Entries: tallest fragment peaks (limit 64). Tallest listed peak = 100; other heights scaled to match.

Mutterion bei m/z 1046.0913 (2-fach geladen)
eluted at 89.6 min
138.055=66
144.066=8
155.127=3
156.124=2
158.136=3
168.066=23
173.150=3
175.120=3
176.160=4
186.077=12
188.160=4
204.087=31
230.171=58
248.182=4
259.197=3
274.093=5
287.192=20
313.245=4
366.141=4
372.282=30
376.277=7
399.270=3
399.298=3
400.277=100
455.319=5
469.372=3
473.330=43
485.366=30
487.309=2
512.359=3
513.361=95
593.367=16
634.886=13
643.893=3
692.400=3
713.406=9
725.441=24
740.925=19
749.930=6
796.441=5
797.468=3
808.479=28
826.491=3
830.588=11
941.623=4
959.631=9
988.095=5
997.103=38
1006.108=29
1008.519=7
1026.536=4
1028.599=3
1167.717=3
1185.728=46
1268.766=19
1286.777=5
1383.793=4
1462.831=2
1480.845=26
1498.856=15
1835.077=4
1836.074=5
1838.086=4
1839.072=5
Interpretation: (+229.16)-GLIPDT(+79.97)PEEK(+229.16)PK(+229.16)
Match confidence: confident, 99%
Precursor mass error: +2.3 ppm
Share of listed intensity explained: 69%
Residues whose order the peaks leave open: P4-D5, P7-E8
Interpreted peaks: 230.171: whole tag | 259.197: a1 | 287.192: b1 | 372.282: a2 | 376.277: y1 | 400.277: b2 | 455.319: y2-H2O | 473.330: y2 | 485.366: a3 | 487.309: EK(+229.16) internal | 513.361: b3 | 593.367: y6^2+ | 634.886: y7-H3PO4^2+ | 692.400: y8-H3PO4^2+ | 713.406: PEEK(+229.16) internal | 725.441: b5 | 740.925: y9-H3PO4^2+ | 797.468: y10-H3PO4^2+ | 808.479: b6-H3PO4 | 830.588: y3 | 941.623: y4-H2O | 959.631: y4 | 997.103: parent-H3PO4^2+ | 1167.717: y6-H2O | 1185.728: y6 | 1268.766: y7-H3PO4 | 1383.793: y8-H3PO4 | 1480.845: y9-H3PO4

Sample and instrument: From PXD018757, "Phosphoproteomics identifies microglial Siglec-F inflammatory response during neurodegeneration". Species: Mus musculus. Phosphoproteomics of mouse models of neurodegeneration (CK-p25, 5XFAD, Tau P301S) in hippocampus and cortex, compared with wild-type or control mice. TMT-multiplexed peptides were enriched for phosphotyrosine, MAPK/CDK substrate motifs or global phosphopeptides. Sample details: method: TMT labelled, phosphopeptide enrichment, LC-MS/MS. Digestion of the proteins employed trypsin. Precursors were fragmented using HCD.